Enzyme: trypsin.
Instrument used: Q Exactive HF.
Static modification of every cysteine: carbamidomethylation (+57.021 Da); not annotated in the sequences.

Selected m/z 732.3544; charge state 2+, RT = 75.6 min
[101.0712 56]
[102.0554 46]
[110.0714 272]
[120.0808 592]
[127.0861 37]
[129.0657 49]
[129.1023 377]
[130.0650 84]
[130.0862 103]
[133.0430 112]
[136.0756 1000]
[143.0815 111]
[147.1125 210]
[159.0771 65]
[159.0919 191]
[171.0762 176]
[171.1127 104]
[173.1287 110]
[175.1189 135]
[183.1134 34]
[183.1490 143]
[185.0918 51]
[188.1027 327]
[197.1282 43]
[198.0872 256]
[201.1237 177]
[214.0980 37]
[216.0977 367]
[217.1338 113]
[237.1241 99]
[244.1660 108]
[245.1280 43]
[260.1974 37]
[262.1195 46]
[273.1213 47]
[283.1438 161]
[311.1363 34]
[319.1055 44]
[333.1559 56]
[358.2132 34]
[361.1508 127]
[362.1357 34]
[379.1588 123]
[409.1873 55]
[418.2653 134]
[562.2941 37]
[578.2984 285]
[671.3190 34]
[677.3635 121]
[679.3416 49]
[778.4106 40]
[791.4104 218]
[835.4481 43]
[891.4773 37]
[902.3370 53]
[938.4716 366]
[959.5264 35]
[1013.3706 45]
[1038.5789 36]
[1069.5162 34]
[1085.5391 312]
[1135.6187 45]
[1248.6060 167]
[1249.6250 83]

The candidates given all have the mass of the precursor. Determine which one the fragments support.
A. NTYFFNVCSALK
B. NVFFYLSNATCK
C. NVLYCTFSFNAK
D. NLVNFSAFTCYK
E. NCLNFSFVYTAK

Choose A, NTYFFNVCSALK.

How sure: 0.99
Fragment annotation: 136.0756: imm. Y | 120.0808: imm. F | 129.1023: y_1-H2O+ | 216.0977: b_2+ | 938.4716: y_8+ | 188.1027: a_2+ | 1085.5391: y_9+ | 578.2984: y_5+ | 198.0872: b_2-H2O+ | 791.4104: y_7+ | 147.1125: y_1+ | 1248.6060: y_10+ | 283.1438: int YF-CO | 418.2653: y_4+ | 361.1508: b_3-H2O+ | 379.1588: b_3+ | 677.3635: y_6+ | 133.0430: imm. C(cam) | 130.0862: y_1-NH3+ | 159.0771: int SA | 409.1873: int FFN | 262.1195: int FN | 319.1055: int CSA | 260.1974: y_2+ | 311.1363: int YF | 362.1357: b_3-NH3+